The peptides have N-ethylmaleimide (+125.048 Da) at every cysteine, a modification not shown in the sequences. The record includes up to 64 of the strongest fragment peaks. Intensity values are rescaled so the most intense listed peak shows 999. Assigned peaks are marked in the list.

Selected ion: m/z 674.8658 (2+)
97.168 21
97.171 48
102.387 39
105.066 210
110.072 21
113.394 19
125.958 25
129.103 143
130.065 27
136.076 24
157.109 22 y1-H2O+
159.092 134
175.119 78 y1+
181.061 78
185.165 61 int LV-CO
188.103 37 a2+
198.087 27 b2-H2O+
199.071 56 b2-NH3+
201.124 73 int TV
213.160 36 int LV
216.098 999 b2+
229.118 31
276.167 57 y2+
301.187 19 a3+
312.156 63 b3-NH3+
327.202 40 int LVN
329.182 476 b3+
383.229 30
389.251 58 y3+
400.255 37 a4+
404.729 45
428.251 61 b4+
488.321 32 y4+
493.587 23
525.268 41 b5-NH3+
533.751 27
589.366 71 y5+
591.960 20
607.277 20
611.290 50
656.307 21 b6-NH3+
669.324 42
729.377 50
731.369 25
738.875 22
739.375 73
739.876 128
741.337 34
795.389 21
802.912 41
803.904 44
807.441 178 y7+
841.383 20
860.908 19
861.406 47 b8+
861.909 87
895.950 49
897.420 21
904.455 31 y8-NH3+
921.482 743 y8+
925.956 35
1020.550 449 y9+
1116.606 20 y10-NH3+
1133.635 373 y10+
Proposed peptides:
1. SQLVNMSTVLTR | 99%
Mods: none
Theoretical neutral mass: 1347.7180 Da
Intensity explained: 71%
Backbone bonds with an ion: 9 of 11
Source protein: Eukaryotic translation initiation factor 3 subunit A (eIF3a, Q9VN25)
Location: 524-535
Organism: Drosophila melanogaster
Order not shown by the fragments: S1-Q2, M6-S7

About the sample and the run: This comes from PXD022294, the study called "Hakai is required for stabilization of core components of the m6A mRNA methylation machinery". The material is from Drosophila melanogaster. Peptides were produced with trypsin as the protease. Fragment spectra were generated by HCD and measured on Q Exactive Plus.